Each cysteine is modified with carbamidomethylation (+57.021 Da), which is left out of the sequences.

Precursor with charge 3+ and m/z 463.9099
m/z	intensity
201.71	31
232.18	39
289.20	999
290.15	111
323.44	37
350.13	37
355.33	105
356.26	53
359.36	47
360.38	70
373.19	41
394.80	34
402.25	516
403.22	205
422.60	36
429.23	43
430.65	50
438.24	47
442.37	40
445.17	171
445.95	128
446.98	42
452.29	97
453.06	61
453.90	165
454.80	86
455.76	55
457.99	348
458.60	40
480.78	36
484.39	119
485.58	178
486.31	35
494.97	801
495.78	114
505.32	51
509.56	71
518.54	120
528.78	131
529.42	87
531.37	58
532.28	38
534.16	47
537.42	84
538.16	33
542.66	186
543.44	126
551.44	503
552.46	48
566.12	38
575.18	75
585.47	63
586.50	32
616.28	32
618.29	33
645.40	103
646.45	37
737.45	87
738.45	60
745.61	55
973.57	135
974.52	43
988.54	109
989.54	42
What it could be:
1. KILETCNEIGGR (0.99)
Mods: only the fixed ones | Molecular formula: C57H100N18O20S | Calculated monoisotopic mass: 1388.7082 Da | Precursor error: -0.2 ppm | Explained intensity: 56% | Backbone bonds with an ion: 8 of 11 | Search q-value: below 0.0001 | Source protein: Argininosuccinate synthase (argG, A0A1H0N1J3) | Residues: 241-252 | Species: Eubacterium limosum
Matched peaks: 201.71 -> y4^2+; 232.18 -> y2; 289.20 -> y3; 323.44 -> y6^2+; 355.33 -> b3; 402.25 -> y4; 453.90 -> y8^2+; 457.99 -> precursor-18^3+; 484.39 -> b4; 494.97 -> b8^2+; 518.54 -> y9^2+; 531.37 -> y5; 551.44 -> b9^2+; 585.47 -> b5; 586.50 -> b5 isotope; 645.40 -> y6; 646.45 -> y6 isotope; 988.54 -> b8; 989.54 -> b8 isotope

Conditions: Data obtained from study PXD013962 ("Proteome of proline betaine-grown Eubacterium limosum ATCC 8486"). The sample is from Eubacterium limosum. Experimental condition: strain: ATCC 8486; material: cells; medium: defined medium with 50 mM proline betaine; treatment: growth substrate proline betaine. Proteins were subjected to digestion with trypsin. Which instrument? Orbitrap Fusion. Expect fragment mass errors of up to 0.5 m/z.